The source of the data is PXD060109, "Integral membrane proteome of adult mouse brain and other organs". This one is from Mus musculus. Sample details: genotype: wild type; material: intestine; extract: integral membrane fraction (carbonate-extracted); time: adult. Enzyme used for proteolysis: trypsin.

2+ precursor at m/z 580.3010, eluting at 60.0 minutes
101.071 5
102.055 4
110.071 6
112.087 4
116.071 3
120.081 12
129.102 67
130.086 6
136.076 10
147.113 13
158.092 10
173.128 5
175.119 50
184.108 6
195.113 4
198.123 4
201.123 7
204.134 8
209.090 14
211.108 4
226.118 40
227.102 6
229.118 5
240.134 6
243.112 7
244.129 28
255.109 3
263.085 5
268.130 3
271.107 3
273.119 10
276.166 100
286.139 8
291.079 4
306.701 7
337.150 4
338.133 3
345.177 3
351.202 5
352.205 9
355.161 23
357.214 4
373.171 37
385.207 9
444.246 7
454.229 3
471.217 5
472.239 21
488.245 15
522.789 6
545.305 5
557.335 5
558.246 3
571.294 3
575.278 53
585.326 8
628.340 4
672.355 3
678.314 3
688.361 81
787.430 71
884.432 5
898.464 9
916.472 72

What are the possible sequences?
DKEVISPDTR (confidence 99%)

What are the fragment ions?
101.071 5 ?
102.055 4 immonium E
110.071 6 ?
112.087 4 immonium R-NH3
116.071 3 ?
120.081 12 ?
129.102 67 ?
130.086 6 ?
136.076 10 ?
147.113 13 ?
158.092 10 y1-NH3
173.128 5 internal-IS-CO
175.119 50 y1
184.108 6 ?
195.113 4 ?
198.123 4 ?
201.123 7 internal-IS
204.134 8 ?
209.090 14 ?
211.108 4 internal-EV-H2O
226.118 40 b2-H2O
227.102 6 b2-NH3
229.118 5 internal-EV
240.134 6 ?
243.112 7 ?
244.129 28 b2
255.109 3 ?
263.085 5 ?
268.130 3 ?
271.107 3 ?
273.119 10 ?
276.166 100 y2
286.139 8 ?
291.079 4 ?
306.701 7 ?
337.150 4 ?
338.133 3 ?
345.177 3 a3
351.202 5 ?
352.205 9 ?
355.161 23 b3-H2O
357.214 4 internal-KEV
373.171 37 b3
385.207 9 b7^2
444.246 7 a4
454.229 3 b4-H2O
471.217 5 y4-NH3
472.239 21 b4
488.245 15 y4
522.789 6 y9^2
545.305 5 ?
557.335 5 ?
558.246 3 y5-NH3
571.294 3 prec-H2O^2
575.278 53 y5
585.326 8 b5
628.340 4 ?
672.355 3 b6
678.314 3 ?
688.361 81 y6
787.430 71 y7
884.432 5 b8
898.464 9 y8-H2O
916.472 72 y8

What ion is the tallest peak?
The peak at m/z 276.166 is assigned to y2, which represents the last 2 residues (TR), charge 1+.

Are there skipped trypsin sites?
1 (after K2).